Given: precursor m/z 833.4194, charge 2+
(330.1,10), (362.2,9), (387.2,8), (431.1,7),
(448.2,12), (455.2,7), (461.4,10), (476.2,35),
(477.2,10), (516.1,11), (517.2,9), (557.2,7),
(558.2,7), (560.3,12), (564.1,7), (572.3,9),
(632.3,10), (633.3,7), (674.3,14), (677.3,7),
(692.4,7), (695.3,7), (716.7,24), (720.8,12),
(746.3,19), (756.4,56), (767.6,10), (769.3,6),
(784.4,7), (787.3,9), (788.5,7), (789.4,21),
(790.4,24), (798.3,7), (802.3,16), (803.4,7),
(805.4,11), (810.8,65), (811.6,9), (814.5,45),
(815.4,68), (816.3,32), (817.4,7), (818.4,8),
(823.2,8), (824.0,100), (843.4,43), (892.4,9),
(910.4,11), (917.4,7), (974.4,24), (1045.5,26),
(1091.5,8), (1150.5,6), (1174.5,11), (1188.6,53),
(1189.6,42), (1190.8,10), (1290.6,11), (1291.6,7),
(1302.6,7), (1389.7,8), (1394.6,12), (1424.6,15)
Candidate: LQSYEAMSPVVQGTR (99%)
Modifications: none
Molecular formula: C71H116N20O24S
Calculated mass: 1664.8192 Da
Error: +3.0 ppm
Explained intensity: 32%
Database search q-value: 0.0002
Neutral mass: 1664.824 Da
Annotated peaks: precursor-H2O²⁺ at 824.0, y7 at 756.4, y8 at 843.4, y10 at 1045.5, y9 at 974.4, y13 at 1424.6, b6-H2O at 674.3, y5 at 560.3, b7-H2O at 805.4, y11 at 1174.5, b8 at 910.4, y4 at 461.4, b8-H2O at 892.4, b6 at 692.4

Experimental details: The sample under study is from Acidithiobacillus caldus. Recorded for this sample: strain: DSM 8584; genome: GCF_000175575.2; setting: axenic continuous culture, 38 °C; medium: Mackintosh basal salt medium with 5 mM potassium tetrathionate, pH 2.0. The peptides come from proteins digested with trypsin. MS instrument: LTQ Orbitrap Elite | fragmentation: CID. MS2 resolution: low (0.5 m/z tolerance).